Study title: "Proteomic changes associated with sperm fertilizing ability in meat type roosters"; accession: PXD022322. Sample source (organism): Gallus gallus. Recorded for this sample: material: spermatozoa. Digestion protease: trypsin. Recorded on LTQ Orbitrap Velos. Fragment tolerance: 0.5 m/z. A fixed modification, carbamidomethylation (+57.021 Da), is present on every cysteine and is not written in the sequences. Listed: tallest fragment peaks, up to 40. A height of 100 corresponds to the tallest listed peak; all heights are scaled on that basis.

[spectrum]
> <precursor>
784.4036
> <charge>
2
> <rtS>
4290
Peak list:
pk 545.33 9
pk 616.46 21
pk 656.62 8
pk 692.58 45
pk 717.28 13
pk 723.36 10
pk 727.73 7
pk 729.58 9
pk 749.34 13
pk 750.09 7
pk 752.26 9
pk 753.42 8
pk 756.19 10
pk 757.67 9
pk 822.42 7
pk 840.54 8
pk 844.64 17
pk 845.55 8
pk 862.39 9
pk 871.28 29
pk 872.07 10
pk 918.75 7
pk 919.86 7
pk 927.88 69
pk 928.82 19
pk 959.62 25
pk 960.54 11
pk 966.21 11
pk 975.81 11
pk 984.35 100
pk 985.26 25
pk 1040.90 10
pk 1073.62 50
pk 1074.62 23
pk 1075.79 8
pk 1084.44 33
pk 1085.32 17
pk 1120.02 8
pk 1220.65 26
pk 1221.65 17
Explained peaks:
m/z 545.33: y5
m/z 616.46: y6
m/z 729.58: y7
m/z 844.64: y8
m/z 959.62: y9
m/z 1073.62: y10
m/z 1220.65: y11
m/z 692.58: y12++
m/z 822.42: b7-NH3
m/z 845.55: y8 isotope
m/z 960.54: y9 isotope
m/z 1074.62: y10 isotope
m/z 1221.65: y11 isotope
Call: LAYFNDDLAEAVVK
Probability: 0.99
Alternatives: nothing close
PTMs: none
Share of listed intensity explained: 36%
From protein: Sperm associated antigen 6 (SPAG6, A0A8V0XJ10)